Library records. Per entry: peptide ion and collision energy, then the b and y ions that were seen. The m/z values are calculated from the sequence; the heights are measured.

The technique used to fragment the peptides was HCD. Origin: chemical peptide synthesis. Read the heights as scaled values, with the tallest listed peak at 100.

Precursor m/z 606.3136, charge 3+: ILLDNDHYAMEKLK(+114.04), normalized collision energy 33
227.175:47.0 "b2+"
261.156:82.0 "y1+"
374.240:43.0 "y2+"
502.335:21.0 "y3+"
624.806:7.0 "y9++"
631.377:17.0 "y4+"
681.827:19.0 "y10++"
722.350:4.0 "b12++"
739.341:41.0 "y11++"
762.418:21.0 "y5+"
795.883:100.0 "y12++"
833.455:34.0 "y6+"
852.425:50.0 "y13++"
996.518:27.0 "y7+"
1133.577:8.0 "y8+"

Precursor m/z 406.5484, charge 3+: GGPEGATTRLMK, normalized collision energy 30
115.050:25.7 "b2+"
147.113:57.1 "y1+"
212.103:12.9 "b3+"
278.153:12.9 "y2+"
341.146:5.7 "b4+"
375.221:21.4 "y6++"
391.237:5.7 "y3+"
410.739:14.3 "y7++"
439.250:100.0 "y8++"
470.746:2.9 "b10++"
503.771:70.0 "y9++"
547.338:7.1 "y4+"
552.298:32.8 "y10++"
648.386:22.9 "y5+"
749.434:44.3 "y6+"
820.471:10.0 "y7+"
877.492:38.6 "y8+"
1006.535:15.7 "y9+"

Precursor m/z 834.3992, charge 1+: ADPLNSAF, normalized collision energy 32
166.086:15.0 "y1+"
237.123:23.0 "y2+"
284.124:100.0 "b3+"
397.208:44.0 "b4+"
511.251:41.0 "b5+"
598.283:59.0 "b6+"
648.335:82.0 "y6+"
669.320:30.0 "b7+"

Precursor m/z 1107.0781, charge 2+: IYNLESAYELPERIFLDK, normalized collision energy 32
147.113:11.0 "y1+"
262.140:24.0 "y2+"
277.155:32.0 "b2+"
375.224:14.0 "y3+"
391.198:97.0 "b3+"
504.282:14.0 "b4+"
522.292:14.0 "y4+"
633.324:9.0 "b5+"
635.376:4.0 "y5+"
711.885:1.0 "y11++"
720.356:4.0 "b6+"
789.894:1.0 "b13++"
790.920:8.0 "y13++"
791.477:10.0 "y6+"
846.436:1.0 "b14++"
855.441:6.0 "y14++"
911.983:7.0 "y15++"
954.457:5.0 "b8+"
969.004:15.0 "y16++"
1017.573:100.0 "y8+"
1050.536:11.0 "y17++"
1083.499:7.0 "b9+"
1130.657:40.0 "y9+"
1196.583:2.0 "b10+"
1259.699:31.0 "y10+"
1422.763:48.0 "y11+"
1493.800:25.0 "y12+"
1578.780:3.0 "b13+"
1580.832:48.0 "y13+"
1691.864:7.0 "b14+"
1709.875:26.0 "y14+"
1822.958:7.0 "y15+"
1838.932:2.0 "b15+"
1937.001:4.0 "y16+"
1952.016:2.0 "b16+"

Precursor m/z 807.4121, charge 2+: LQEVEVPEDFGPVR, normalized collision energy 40
175.119:21.0 "y1+"
242.150:56.0 "b2+"
371.193:28.0 "b3+"
371.240:5.0 "y3+"
428.262:11.0 "y4+"
458.730:1.0 "y8++"
470.261:4.0 "b4+"
575.330:100.0 "y5+"
599.304:1.0 "b5+"
690.357:18.0 "y6+"
819.400:3.0 "y7+"
916.452:78.0 "y8+"
1015.521:21.0 "y9+"
1144.563:22.0 "y10+"
1243.632:13.0 "y11+"
1372.674:14.0 "y12+"

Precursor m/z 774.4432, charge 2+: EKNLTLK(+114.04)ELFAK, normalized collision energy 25
147.113:26.0 "y1+"
218.150:29.0 "y2+"
258.145:19.0 "b2+"
365.218:29.0 "y3+"
372.188:29.0 "b3+"
478.302:18.0 "y4+"
699.404:19.0 "b6+"
849.483:23.0 "y6+"
941.541:23.0 "b7+"
962.567:48.0 "y7+"
1063.615:100.0 "y8+"
1176.699:30.0 "y9+"
1183.668:25.0 "b9+"
1290.742:69.0 "y10+"

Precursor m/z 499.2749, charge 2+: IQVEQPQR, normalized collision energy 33
175.119:5.0 "y1+"
242.150:41.0 "b2+"
341.218:4.0 "b3+"
400.230:24.0 "y3+"
442.733:2.0 "y7++"
470.261:1.0 "b4+"
528.289:19.0 "y4+"
657.331:37.0 "y5+"
756.400:100.0 "y6+"
884.458:12.0 "y7+"

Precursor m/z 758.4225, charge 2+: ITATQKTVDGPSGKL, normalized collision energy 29
215.139:27.0 "b2+"
260.197:17.0 "y2+"
286.176:5.0 "b3+"
317.218:19.0 "y3+"
387.224:10.0 "b4+"
404.250:9.0 "y4+"
501.303:12.0 "y5+"
515.282:12.0 "b5+"
556.801:4.0 "b11++"
558.325:100.0 "y6+"
565.314:4.0 "y11++"
615.838:26.0 "y12++"
628.828:1.0 "b13++"
643.377:9.0 "b6+"
651.357:47.0 "y13++"
673.352:27.0 "y7+"
692.875:23.0 "b14++"
701.880:79.0 "y14++"
744.425:18.0 "b7+"
772.420:15.0 "y8+"
843.493:9.0 "b8+"
873.468:37.0 "y9+"
958.520:48.0 "b9+"
1001.563:29.0 "y10+"
1015.542:6.0 "b10+"
1112.595:6.0 "b11+"
1129.621:13.0 "y11+"
1199.627:7.0 "b12+"
1230.669:14.0 "y12+"
1256.648:7.0 "b13+"
1301.706:19.0 "y13+"
1402.754:4.0 "y14+"

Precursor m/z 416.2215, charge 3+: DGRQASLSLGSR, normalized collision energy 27
175.119:9.0 "y1+"
216.632:4.0 "y4++"
260.148:4.0 "y5++"
262.151:4.0 "y2+"
264.630:3.0 "b5++"
308.146:8.0 "b6++"
319.172:92.0 "y3+"
329.157:4.0 "b3+"
364.688:1.0 "b7++"
408.204:6.0 "b8++"
432.257:46.0 "y4+"
457.215:6.0 "b4+"
519.289:100.0 "y5+"
528.253:14.0 "b5+"
615.284:48.0 "b6+"
632.373:20.0 "y6+"
719.405:5.0 "y7+"
728.369:22.0 "b7+"
815.401:15.0 "b8+"

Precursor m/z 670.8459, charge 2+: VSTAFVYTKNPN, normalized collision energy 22
187.108:7.0 "b2+"
230.114:90.0 "y2+"
288.155:7.0 "b3+"
344.156:16.0 "y3+"
359.193:21.0 "b4+"
472.251:29.0 "y4+"
506.261:36.0 "b5+"
527.272:18.0 "y9++"
556.293:12.0 "b10++"
573.299:43.0 "y5+"
605.329:25.0 "b6+"
621.312:13.0 "y11++"
736.362:100.0 "y6+"
835.431:51.0 "y7+"
982.499:40.0 "y8+"
997.535:10.0 "b9+"
1053.536:12.0 "y9+"
1111.578:39.0 "b10+"

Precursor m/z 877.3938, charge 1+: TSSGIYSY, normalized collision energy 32
182.081:16.7 "y1+"
189.087:23.1 "b2+"
269.113:50.0 "y2+"
276.119:3.8 "b3+"
333.140:100.0 "b4+"
432.177:25.6 "y3+"
446.225:48.7 "b5+"
609.288:7.7 "b6+"
696.320:3.8 "b7+"